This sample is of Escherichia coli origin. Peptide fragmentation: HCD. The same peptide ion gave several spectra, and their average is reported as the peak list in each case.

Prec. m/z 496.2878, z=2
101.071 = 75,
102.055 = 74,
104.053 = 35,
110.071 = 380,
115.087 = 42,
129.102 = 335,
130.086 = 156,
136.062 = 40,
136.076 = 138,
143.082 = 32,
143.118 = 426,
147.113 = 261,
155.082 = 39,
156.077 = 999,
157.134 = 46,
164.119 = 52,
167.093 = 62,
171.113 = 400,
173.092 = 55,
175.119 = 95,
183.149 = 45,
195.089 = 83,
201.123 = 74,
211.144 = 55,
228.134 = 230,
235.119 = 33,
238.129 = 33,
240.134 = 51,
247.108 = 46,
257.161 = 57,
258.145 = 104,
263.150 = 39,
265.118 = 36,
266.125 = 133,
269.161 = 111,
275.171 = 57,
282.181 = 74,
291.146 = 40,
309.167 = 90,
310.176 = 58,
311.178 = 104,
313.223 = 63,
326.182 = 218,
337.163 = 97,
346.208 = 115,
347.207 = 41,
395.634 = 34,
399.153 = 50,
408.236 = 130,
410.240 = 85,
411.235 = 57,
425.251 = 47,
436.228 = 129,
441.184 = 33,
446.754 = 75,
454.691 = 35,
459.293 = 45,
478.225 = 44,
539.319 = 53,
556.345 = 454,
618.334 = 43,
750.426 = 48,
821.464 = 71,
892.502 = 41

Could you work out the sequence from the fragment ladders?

Precursor neutral mass is 990.561 Da (m/z 496.2878, charge state 2+).

In the y series, reading runs from the C-terminus and begins at water plus a proton (19.018):
y1 147.113: +128.095 = K
y2 275.171: +128.058 = Q
y3 346.208: +71.037 = A
y4 459.293: +113.085 = L/I
y5 556.345: +97.052 = P
y7 750.426: +194.081 = a gap that could be G + H
y8 821.464: +71.038 = A
y9 892.502: +71.038 = A
Gap between the last y ion and the whole peptide (MH+): 99.07 = V

b-ion series, N-terminus onward, starting at 1.007 (a proton):
b2 171.113: +170.106 = a gap that could be A + V, or G + L/I
b(n) 436.228: +265.115 = a gap that could be H + Q

What the steps support is VAA{194.081}PLAQK; they leave the rest open. L stands for leucine or isoleucine, which have the same mass.

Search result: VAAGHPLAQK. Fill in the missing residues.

Gap 194.081 -> GH (194.080)
Total: 990.561 Da calculated, 990.561 Da from the precursor.

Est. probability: 99%
Assignments: y(5) = 556.35, a(2) = 143.12, b(2) = 171.11, imm(H) = 110.07, y(1)-H2O = 129.10, y(1) = 147.11, y(1)-NH3 = 130.09, int. AGH = 266.13, a(5) = 408.24, b(5) = 436.23, y(3) = 346.21, y(2)-NH3 = 258.15, int. AAGH = 337.16, int. PLAQ = 410.24, y(9)++ = 446.75, imm(Q) = 101.07, int. PLA = 282.18, y(8) = 821.46, y(8)++ = 411.24, y(2)-H2O = 257.16, y(2) = 275.17, y(5)-NH3 = 539.32, y(7) = 750.43, y(4) = 459.29, y(9) = 892.50, y(6)++ = 347.21